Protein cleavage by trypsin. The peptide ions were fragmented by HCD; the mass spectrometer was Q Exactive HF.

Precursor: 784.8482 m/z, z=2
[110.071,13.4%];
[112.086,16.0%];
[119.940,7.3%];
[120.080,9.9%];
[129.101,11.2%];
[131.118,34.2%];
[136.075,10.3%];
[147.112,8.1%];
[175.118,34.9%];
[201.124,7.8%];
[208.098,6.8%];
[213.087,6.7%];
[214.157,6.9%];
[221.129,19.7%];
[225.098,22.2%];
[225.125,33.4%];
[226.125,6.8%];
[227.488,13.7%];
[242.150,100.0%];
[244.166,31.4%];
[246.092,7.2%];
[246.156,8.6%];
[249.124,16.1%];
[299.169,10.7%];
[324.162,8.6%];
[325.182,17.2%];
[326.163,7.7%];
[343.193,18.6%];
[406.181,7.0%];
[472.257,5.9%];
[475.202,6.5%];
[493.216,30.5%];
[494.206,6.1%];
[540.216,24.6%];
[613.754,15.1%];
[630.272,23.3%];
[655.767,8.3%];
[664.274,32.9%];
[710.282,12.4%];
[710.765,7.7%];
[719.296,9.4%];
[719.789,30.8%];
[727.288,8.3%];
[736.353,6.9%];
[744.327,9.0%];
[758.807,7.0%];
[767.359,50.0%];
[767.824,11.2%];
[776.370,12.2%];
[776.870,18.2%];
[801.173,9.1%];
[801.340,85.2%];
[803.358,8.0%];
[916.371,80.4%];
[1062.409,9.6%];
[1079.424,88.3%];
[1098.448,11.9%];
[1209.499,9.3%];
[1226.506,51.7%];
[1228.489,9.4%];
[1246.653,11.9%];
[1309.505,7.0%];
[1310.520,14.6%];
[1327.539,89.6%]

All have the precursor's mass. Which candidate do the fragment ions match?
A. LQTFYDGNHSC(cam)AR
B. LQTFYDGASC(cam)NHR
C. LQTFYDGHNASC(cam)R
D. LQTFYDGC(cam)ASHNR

Answer: A, LQTFYDGNHSC(cam)AR. The b and y ion matches total 16 for A, 12 for B, 13 for C and 12 for D.

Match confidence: 0.99
Peak identities: y1 at 175.118, y2 at 246.156, y3 at 406.181, y4 at 493.216, y5 at 630.272, y6 at 744.327, y7 at 801.340, y8 at 916.371, y9 at 1079.424, y9++ at 540.216, y10 at 1226.506, y10++ at 613.754, y11 at 1327.539, y11++ at 664.274, b2 at 242.150, b3 at 343.193, y4-H2O at 475.202, y6-NH3 at 727.288, y9-NH3 at 1062.409, y11-H2O at 1309.505, y11-NH3 at 1310.520, y11-NH3++ at 655.767, y12-H2O++ at 719.296, y12-NH3++ at 719.789, b2-NH3 at 225.125, b3-H2O at 325.182, b3-NH3 at 326.163, b4-H2O at 472.257, a2 at 214.157, internal TF-CO at 221.129, internal HS at 225.098, internal TF at 249.124, H immonium at 110.071, R-NH3 immonium at 112.086, F immonium at 120.080, Y immonium at 136.075